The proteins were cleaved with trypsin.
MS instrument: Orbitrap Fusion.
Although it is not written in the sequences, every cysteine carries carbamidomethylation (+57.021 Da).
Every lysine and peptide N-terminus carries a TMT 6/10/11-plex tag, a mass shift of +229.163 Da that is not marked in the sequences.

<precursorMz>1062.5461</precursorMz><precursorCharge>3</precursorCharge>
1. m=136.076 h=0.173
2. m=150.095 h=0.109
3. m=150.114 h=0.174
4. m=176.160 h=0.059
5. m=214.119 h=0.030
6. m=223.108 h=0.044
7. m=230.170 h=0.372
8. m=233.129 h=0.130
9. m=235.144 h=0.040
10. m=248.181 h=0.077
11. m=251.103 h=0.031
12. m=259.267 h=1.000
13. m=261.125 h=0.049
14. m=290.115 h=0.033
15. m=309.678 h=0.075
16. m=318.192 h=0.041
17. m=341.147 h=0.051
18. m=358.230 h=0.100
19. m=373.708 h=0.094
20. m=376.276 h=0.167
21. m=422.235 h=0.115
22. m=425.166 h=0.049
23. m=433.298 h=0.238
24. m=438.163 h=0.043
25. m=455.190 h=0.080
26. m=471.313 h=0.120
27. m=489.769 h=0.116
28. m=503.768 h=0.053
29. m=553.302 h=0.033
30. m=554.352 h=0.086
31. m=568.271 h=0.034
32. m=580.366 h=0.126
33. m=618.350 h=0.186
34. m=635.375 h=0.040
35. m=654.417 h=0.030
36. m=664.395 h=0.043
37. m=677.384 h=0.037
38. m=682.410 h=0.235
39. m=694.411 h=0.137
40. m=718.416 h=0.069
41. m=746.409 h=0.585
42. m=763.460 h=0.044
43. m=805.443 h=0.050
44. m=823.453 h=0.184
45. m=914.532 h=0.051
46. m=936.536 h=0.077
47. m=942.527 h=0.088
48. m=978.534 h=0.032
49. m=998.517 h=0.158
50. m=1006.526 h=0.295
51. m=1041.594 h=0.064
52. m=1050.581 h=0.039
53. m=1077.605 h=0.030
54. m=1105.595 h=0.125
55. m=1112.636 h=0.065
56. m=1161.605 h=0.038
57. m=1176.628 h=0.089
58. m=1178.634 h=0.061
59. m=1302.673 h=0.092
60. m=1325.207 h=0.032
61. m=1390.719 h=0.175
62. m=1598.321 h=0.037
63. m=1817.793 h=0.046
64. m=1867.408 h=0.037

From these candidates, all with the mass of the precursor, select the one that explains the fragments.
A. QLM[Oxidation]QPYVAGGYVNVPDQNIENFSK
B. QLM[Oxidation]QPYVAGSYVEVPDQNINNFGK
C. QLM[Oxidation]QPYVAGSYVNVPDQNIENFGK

Answer: C
Compare the matched b and y ions: 8 for A, 11 for B and 16 for C.

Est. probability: 0.99
Identified fragments:
* 376.276 = y1 +K
* 433.298 = y2 +G
* 580.366 = y3 +F
* 694.411 = y4 +N
* 823.453 = y5 +E
* 936.536 = y6 +I
* 1050.581 = y7 +N
* 1178.634 = y8 +Q
* 1390.719 = y10 +PD
* 358.230 = b1 +Q
* 471.313 = b2 +L
* 618.350 = b3 +M[Oxidation]
* 746.409 = b4 +Q
* 1006.526 = b6 +PY
* 1105.595 = b7 +V
* 1176.628 = b8 +A
* 677.384 = y4-NH3
* 805.443 = y5-H2O
* 1161.605 = y8-NH3
* 554.352 = b3-CH4SO
* 682.410 = b4-CH4SO
* 942.527 = b6-CH4SO
* 1041.594 = b7-CH4SO
* 1112.636 = b8-CH4SO
* 1302.673 = b10-H2O
* 718.416 = a4
* 978.534 = a6
* 1077.605 = a7
* 214.119 = internal-VN
* 223.108 = internal-SY-CO
* 233.129 = internal-PY-CO
* 251.103 = internal-SY
* 261.125 = internal-PY
* 341.147 = internal-PDQ
* 455.190 = internal-PDQN
* 568.271 = internal-PDQNI
* 136.076 = immonium Y
* 230.170 = tag ion